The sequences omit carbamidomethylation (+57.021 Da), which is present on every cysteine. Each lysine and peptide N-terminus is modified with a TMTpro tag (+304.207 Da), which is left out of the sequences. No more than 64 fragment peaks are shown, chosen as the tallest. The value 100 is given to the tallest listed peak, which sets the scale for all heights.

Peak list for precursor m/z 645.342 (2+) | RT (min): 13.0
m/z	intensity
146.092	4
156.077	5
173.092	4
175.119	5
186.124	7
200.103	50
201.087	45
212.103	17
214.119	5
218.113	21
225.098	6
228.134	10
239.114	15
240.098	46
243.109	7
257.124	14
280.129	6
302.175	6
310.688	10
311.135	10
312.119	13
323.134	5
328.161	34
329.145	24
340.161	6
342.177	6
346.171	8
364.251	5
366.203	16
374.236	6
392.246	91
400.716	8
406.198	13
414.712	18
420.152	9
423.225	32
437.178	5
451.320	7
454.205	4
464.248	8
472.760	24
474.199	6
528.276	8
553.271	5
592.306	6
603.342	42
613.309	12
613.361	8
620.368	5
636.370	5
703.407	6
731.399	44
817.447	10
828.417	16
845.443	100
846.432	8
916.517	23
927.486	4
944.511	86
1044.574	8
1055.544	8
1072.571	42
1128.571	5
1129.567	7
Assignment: SPNQNVQQA
Estimated confidence: 0.99
Calculated mass: 1288.6696 Da; Bond coverage: 6 of 8; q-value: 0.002; Protein: Plakophilin-1 (Pkp1, P97350); Location: 299-307; Organism: Mus musculus; Neutral mass: 1288.669 Da; Residues the ladder does not order: P2-N3, Q8-A9
Peak labels: y2 = 218.113, y3 = 346.171, b1 = 392.246, b3 = 603.342, b4 = 731.399, b5 = 845.443, b6 = 944.511, b7 = 1072.571, y2-H2O = 200.103, y2-NH3 = 201.087, y3-H2O = 328.161, y3-NH3 = 329.145, b5-NH3 = 828.417, b6-NH3 = 927.486, b7-NH3 = 1055.544, a1 = 364.251, a4 = 703.407, a5 = 817.447, a6 = 916.517, a7 = 1044.574, NV-CO internal = 186.124, PN internal = 212.103, NV internal = 214.119, VQ internal = 228.134, NQ internal = 243.109, QQ internal = 257.124, PNQ internal = 340.161, QNV internal = 342.177, PNQN internal = 454.205, PNQNV internal = 553.271

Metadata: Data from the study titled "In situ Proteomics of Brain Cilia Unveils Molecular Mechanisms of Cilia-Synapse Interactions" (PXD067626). In terms of species, the sample is from Mus musculus. Recorded for this sample: extract: streptavidin-enriched biotinylated proteins; fraction: fraction 2. Proteins were proteolysed with trypsin. The experiment used HCD for fragmentation.